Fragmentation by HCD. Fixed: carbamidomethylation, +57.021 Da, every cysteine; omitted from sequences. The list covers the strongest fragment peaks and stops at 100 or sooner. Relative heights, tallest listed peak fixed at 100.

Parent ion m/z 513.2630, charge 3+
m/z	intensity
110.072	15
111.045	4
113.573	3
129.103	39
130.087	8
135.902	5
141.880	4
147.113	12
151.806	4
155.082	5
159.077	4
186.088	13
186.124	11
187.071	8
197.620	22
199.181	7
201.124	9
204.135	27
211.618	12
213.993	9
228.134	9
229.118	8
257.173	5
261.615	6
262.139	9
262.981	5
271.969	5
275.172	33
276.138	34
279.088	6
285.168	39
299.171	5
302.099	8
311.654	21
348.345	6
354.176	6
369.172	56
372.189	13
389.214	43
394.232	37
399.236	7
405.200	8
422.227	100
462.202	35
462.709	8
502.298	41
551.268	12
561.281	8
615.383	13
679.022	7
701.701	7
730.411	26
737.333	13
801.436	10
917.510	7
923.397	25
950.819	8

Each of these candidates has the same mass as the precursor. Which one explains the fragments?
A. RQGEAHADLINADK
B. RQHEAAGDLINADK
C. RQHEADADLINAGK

Which one? C, RQHEADADLINAGK.

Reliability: very strong
Fragment annotation: 422.23 -> b3+, 369.17 -> b6++, 389.21 -> y4+, 502.30 -> y5+, 129.10 -> y1-H2O+, 285.17 -> b2+, 394.23 -> a3+, 462.20 -> b8++, 276.14 -> b4++, 275.17 -> y3+, 204.14 -> y2+, 730.41 -> y7+, 923.40 -> b8+, 311.65 -> b5++, 110.07 -> imm(H), 737.33 -> b6+, 615.38 -> y6+, 372.19 -> y4-NH3+, 186.09 -> internal NA, 147.11 -> y1+, 551.27 -> b4+, 211.62 -> b3++, 186.12 -> y2-H2O+, 228.13 -> internal IN, 201.12 -> internal DL-CO, 229.12 -> internal DL, 405.20 -> b3-NH3+, 187.07 -> internal AD, 130.09 -> y1-NH3+, 302.10 -> internal DAD, 299.17 -> internal INA, 257.17 -> a2+, 159.08 -> internal AD-CO